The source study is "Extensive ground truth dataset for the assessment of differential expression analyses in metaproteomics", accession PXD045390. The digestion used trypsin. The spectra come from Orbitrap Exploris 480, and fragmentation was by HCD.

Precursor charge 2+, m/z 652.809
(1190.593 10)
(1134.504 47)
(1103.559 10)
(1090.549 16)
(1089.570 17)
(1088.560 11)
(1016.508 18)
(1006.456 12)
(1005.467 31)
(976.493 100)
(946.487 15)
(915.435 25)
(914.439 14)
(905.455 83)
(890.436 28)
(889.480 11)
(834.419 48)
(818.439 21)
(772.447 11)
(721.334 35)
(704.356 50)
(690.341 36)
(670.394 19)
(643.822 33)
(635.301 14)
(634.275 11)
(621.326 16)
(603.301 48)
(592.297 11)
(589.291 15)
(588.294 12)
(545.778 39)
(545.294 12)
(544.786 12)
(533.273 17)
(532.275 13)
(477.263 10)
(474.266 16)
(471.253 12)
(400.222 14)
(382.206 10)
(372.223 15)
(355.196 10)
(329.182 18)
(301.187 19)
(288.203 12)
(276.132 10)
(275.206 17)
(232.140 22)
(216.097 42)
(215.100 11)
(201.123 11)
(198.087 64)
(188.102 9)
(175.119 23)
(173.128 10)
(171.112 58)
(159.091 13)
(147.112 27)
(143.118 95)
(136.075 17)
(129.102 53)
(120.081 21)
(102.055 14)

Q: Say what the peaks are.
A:
102.055	E immonium
129.102	y_1-H2O
143.118	a_2
147.112	y_1
159.091	W immonium
171.112	b_2
532.275	y_4
704.356	y_6
890.436	y_7
1005.467	y_8
1134.504	y_9

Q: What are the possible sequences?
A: AVEDWTAEQQK
Assignment confidence: very high

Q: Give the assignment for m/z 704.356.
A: Identity of m/z 704.356: y_6 - the last 6 residues (TAEQQK), charge 1+.

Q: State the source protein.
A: Parvulin-like PPIase (ppiD, Q1MGE3, Rhizobium johnstonii), residues 485 to 495; the same sequence is also encoded elsewhere (other genes: 16).

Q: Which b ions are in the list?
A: b2.